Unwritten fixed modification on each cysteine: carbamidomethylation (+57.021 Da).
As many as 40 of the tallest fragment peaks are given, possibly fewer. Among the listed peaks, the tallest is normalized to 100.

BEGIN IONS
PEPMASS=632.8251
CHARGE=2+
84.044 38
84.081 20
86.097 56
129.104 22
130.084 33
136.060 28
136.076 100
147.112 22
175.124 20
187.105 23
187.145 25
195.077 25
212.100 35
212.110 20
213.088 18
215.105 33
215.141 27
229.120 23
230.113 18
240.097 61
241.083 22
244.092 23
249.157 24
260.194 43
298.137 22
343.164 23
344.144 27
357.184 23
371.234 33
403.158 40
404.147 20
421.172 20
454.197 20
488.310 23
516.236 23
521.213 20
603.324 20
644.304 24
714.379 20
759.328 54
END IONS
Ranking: {"QEYLQDVELK": "near certain"}
Modified residues: none; Chemical formula: C56H89N13O20; Theoretical neutral mass: 1263.6347 Da; Error: +0.8 ppm; Share of listed intensity explained: 63%; Cleavages seen: 5 of 9; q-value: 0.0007; Organism: Bacillus subtilis; Measured neutral mass: 1263.636 Da; Residues the ladder does not order: Q1-Y3, L4-Q5, V7-E8
Annotated peaks:
147.112 y1
260.194 y2
488.310 y4
603.324 y5
421.172 b3
130.084 y1-NH3
371.234 y3-H2O
714.379 y6-NH3
240.097 b2-H2O
241.083 b2-NH3
403.158 b3-H2O
404.147 b3-NH3
516.236 b4-H2O
644.304 b5-H2O
759.328 b6-H2O
230.113 a2
244.092 QD internal
344.144 DVE internal
84.044 Imm-E-H2O
84.081 Imm-K-NH3
86.097 Imm-L/I
136.076 Imm-Y

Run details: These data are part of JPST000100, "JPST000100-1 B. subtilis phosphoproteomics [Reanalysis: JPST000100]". Sample species: Bacillus subtilis. Conditions of this sample: extract: phosphopeptide enrichment. Proteins were cut into peptides with trypsin. For these measurements the instrument was TripleTOF 5600.